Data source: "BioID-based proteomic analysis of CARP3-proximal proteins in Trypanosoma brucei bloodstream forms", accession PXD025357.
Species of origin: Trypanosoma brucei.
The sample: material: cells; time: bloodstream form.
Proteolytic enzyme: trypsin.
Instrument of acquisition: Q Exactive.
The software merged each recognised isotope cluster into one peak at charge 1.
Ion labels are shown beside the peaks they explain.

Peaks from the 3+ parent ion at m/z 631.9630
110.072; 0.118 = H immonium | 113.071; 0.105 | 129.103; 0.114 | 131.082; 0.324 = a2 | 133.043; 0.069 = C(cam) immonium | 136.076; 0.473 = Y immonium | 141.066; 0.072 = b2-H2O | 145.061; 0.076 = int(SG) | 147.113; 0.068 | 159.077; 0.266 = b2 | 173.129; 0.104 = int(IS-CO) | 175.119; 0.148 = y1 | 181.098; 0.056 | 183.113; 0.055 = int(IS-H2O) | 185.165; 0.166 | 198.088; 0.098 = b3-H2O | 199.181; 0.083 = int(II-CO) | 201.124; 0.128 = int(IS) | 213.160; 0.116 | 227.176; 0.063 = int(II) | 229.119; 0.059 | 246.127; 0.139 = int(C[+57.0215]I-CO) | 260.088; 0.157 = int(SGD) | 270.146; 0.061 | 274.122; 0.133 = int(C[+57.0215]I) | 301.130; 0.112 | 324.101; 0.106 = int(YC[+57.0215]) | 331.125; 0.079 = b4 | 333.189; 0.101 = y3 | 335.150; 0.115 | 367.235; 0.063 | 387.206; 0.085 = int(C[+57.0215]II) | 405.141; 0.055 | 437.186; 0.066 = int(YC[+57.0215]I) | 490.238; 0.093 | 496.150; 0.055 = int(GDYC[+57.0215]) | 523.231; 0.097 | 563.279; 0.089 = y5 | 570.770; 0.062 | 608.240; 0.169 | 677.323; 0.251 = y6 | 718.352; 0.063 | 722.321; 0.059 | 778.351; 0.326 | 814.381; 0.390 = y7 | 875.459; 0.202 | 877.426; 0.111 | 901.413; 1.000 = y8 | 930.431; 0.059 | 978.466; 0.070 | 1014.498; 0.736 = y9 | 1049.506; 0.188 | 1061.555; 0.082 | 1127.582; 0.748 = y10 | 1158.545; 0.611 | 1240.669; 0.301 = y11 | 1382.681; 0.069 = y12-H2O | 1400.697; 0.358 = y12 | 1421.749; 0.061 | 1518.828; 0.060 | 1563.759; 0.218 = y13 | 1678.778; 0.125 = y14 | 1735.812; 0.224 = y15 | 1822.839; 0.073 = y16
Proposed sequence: ASGDYC[+57.0215]IIISHNTETGR, 99%
Modified residues: carbamidomethylation on C6
Molecular formula: C78H124N24O29S
Calculated mass: 1892.8687 Da
Intensity explained: 69%
From protein: 60S ribosomal protein L2, putative (Tb05.28F8.80, Q57W56)
Organism: Trypanosoma brucei
Neutral mass: 1892.867 Da